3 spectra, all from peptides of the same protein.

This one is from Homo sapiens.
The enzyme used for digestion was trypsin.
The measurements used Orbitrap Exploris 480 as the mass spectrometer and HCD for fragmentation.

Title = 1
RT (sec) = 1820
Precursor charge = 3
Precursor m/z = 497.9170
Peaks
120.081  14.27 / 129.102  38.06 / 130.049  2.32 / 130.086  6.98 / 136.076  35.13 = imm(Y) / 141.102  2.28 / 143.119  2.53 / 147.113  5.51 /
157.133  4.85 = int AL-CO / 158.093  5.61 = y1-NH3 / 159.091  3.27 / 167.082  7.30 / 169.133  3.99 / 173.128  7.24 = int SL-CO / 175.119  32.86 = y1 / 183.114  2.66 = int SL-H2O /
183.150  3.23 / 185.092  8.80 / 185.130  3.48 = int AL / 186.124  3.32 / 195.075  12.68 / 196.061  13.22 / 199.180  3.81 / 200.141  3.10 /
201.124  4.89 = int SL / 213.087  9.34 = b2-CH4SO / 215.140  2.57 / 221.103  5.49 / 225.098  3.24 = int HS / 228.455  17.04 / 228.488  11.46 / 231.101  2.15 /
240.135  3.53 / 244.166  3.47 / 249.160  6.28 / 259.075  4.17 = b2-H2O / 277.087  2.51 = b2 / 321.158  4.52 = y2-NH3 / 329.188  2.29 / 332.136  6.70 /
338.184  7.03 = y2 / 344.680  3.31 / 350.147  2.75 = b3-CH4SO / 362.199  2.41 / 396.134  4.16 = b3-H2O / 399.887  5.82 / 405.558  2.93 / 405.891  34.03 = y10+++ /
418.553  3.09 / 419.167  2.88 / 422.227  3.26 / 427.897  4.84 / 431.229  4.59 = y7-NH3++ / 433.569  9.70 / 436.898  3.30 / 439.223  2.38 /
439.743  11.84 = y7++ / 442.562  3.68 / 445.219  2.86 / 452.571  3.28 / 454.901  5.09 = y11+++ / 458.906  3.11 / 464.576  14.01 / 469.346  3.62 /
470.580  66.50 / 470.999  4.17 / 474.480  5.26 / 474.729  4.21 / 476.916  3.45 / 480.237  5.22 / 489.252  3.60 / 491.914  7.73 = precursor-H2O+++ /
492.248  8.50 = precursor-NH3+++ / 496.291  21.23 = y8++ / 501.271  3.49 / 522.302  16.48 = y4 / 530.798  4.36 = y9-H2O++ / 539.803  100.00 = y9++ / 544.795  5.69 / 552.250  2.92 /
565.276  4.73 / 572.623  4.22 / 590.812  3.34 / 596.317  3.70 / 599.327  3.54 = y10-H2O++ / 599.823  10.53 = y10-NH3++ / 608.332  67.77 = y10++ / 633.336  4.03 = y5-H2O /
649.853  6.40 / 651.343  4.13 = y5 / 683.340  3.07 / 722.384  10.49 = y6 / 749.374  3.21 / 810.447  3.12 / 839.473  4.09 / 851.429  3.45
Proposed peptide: EM(ox)HSLRAEALYR
ID confidence: confident, 99%

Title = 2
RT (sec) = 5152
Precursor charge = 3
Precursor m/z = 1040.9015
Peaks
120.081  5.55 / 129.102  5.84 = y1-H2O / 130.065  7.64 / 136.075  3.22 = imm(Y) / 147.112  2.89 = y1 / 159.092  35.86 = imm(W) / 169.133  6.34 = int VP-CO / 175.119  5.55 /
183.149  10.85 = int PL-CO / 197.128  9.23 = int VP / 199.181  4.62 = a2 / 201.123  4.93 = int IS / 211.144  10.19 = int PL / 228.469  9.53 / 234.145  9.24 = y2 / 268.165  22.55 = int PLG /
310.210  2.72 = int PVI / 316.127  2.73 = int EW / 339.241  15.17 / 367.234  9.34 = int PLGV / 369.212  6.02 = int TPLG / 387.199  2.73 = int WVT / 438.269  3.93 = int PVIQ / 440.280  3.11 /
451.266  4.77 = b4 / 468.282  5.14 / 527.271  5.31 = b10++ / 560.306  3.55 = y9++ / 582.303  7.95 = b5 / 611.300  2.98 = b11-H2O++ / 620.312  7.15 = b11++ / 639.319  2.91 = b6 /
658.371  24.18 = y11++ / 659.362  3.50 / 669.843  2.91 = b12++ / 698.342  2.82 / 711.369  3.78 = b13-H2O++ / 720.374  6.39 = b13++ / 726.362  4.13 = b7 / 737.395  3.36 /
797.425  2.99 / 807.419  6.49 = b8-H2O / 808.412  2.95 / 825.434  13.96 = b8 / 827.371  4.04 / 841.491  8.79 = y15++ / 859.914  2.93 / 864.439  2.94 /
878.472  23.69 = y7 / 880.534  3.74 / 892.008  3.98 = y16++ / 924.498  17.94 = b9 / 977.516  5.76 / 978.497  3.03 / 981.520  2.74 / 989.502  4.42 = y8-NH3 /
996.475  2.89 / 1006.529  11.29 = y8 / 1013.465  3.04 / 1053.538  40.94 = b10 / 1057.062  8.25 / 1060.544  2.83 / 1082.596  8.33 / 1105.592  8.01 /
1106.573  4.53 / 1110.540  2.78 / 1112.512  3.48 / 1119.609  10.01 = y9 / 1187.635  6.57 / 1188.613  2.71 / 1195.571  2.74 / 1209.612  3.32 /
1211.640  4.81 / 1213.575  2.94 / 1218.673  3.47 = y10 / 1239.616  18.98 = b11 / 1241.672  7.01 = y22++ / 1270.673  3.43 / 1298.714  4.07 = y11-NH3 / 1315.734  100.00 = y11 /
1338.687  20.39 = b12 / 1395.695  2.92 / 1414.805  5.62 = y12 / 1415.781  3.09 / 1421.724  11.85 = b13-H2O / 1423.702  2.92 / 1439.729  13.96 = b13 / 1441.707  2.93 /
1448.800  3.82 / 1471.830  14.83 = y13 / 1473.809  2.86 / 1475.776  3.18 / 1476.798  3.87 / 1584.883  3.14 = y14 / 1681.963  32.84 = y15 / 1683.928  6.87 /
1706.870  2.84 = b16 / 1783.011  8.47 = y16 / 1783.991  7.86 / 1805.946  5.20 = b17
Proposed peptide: LISHMGSVVEWVTPLGVPVIQPYRLDSK
ID confidence: confident, 99%

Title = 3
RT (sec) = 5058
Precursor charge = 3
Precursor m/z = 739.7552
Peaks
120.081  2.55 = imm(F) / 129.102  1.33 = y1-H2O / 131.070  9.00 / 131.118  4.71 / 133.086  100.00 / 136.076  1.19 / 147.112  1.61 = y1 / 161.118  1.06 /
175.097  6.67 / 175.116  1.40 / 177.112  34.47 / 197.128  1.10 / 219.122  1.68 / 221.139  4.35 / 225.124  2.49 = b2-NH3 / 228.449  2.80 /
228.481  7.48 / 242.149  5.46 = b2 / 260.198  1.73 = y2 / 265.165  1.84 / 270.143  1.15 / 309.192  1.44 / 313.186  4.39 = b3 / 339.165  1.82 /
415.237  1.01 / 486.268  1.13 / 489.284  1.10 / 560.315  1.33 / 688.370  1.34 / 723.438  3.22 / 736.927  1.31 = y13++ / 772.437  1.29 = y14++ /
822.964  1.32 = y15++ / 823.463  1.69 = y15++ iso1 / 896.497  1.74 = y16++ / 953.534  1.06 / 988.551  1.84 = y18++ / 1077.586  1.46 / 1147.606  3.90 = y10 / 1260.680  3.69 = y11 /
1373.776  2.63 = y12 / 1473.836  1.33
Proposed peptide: LQALFTAVLLSEEDRATVLK
ID confidence: confident, 99%

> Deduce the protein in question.
DNA-directed RNA polymerase, mitochondrial (POLRMT, O00411).

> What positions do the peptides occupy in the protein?
LQALFTAVLLSEEDRATVLK (330-349), EMHSLRAEALYR (771-782), LISHMGSVVEWVTPLGVPVIQPYRLDSK (1060-1087).

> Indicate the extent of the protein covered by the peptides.
They account for 60 of the protein's 1230 residues (5%).